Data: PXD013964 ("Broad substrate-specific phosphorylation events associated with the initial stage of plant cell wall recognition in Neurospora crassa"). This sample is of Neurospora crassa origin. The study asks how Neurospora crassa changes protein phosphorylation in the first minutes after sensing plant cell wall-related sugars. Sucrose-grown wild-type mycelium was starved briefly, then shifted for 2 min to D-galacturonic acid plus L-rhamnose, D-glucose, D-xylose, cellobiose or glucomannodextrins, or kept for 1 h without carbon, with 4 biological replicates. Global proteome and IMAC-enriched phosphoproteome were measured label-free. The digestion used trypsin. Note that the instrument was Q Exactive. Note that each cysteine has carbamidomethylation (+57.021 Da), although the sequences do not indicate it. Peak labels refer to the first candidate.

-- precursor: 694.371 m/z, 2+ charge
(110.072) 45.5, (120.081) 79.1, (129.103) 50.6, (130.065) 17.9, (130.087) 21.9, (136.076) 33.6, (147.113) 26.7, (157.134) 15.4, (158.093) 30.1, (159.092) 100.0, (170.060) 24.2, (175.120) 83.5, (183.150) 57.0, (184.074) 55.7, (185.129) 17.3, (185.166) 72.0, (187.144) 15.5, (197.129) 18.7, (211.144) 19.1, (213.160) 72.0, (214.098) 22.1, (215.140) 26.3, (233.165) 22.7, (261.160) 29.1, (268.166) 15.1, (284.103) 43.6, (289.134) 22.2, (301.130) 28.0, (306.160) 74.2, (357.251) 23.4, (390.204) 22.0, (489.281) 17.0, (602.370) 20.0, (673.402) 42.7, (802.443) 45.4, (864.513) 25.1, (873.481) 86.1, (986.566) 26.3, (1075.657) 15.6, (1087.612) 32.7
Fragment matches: y1-NH3 (158.09); immonium W (159.09); y1 (175.12); b2-NH3 (284.10); b2 (301.13); y4 (489.28); y5 (602.37); y6 (673.40); y7 (802.44); y8 (873.48); y9 (986.57); y10 (1087.61)
Proposed peptide: WNTLAEAINSIR
Match confidence: secure, 99%
Runners-up: none close
Calculated monoisotopic mass: 1386.7256 Da
Bonds covered: 8 of 11
Species: Neurospora crassa
Measured neutral mass: 1386.727 Da